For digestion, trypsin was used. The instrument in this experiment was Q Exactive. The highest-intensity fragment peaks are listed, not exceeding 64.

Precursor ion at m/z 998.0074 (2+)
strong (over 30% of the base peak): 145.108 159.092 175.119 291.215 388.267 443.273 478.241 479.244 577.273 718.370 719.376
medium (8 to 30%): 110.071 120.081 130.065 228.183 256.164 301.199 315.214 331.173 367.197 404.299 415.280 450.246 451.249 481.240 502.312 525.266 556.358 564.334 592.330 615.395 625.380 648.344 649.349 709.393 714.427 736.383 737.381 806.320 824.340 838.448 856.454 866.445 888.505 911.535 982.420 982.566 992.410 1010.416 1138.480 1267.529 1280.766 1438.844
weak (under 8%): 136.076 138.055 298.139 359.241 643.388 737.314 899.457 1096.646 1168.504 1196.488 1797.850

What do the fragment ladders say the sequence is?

With a charge of 2+, the precursor at m/z 998.0074 amounts to 1994.000 Da as a neutral molecule.

We read the y series from the C-terminus, starting from water plus a proton (19.018):
y1 291.215: +272.197 = K(+144.10)
y2 388.267: +97.052 = P
y3 502.312: +114.045 = N
y4 615.395: +113.083 = L/I
The whole peptide (MH+) lies 1379.61 above the last y ion, matching a gap, left open

The b series goes from the N-terminus, and its starting value is a proton (1.007):
b? 577.273: +576.266 = a gap, left open
b? 737.314: +160.041 = C(+57.02)
b? 824.340: +87.026 = S
b? 1010.416: +186.076 = W
b? 1196.488: +186.072 = W
b? 1267.529: +71.041 = A

The complement of y 615.395 lies 113.09 from b 1267.529: L/I

These singly charged ions give only part of the sequence: <gap 576.266>C(+57.02)SWWALLNPK(+144.10). Read L as L or I.

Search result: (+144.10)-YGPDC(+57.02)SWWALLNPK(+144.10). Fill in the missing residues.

576.266 Da is (+144.10)-YGPD, whose residues add up to 576.267.
Peptide mass: 1993.996 Da (calculated).

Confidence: almost certain
Identified fragments: y1+ = 291.215, y2+ = 388.267, y3+ = 502.312, y4+ = 615.395, b4+ = 577.273, b5+ = 737.314, b6+ = 824.340, b7+ = 1010.416, b8+ = 1196.488, b9+ = 1267.529, b6-H2O+ = 806.320, b7-H2O+ = 992.410, a7+ = 982.420, a8+ = 1168.504, Imm-Y = 136.076, Imm-W = 159.092, cleaved tag = 145.108